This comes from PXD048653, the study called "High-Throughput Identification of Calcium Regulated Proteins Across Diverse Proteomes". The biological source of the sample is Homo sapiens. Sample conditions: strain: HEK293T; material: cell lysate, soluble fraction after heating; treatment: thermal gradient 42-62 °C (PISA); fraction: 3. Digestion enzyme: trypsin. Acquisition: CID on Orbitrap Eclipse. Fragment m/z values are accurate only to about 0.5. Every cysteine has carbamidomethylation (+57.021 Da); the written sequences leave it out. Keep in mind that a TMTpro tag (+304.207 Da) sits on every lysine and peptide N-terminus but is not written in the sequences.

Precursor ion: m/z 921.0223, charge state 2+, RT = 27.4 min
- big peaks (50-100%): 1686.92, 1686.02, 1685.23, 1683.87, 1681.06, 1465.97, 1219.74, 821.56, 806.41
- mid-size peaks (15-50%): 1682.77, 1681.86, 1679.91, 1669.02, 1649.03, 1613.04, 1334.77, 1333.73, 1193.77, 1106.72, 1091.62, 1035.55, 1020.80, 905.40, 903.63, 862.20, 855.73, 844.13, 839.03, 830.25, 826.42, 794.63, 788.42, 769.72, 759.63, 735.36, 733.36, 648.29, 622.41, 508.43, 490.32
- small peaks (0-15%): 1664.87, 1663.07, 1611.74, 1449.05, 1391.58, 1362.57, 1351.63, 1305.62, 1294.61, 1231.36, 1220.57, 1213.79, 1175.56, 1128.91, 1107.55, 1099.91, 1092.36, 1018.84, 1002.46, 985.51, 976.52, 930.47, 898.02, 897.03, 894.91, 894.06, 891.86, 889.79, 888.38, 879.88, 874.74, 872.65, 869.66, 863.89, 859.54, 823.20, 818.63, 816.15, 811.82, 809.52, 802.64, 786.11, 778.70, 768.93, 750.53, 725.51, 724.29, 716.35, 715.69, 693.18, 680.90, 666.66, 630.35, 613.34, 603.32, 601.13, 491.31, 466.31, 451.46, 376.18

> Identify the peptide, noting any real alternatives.
ANGTSALTAQNGK
Conf.: almost certain, 99%
Other possibilities: n/a

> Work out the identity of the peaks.
376.18 is b1, 451.46 is y1, 490.32 is b2, 508.43 is y2, 622.41 is y3, 630.35 is b4-18, 648.29 is b4 or y10(2+), 733.36 is y12(2+), 735.36 is b5, 750.53 is y4, 788.42 is b6-18, 806.41 is b6, 821.56 is y5, 1035.55 is y7, 1091.62 is b9, 1106.72 is y8, 1107.55 is y8 13C, 1193.77 is y9, 1219.74 is b10, 1220.57 is b10 13C, 1333.73 is b11, 1465.97 is y12

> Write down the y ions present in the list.
y1, y2, y3, y4, y5, y7, y8, y9 and y12.

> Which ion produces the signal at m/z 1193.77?
It is y9 at m/z 1193.77: the last 9 residues (SALTAQNGK), charge 1+.

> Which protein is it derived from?
Nucleolar and coiled-body phosphoprotein 1 (NOLC1, Q14978), residues 546 to 558.

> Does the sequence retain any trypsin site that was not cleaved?
Zero.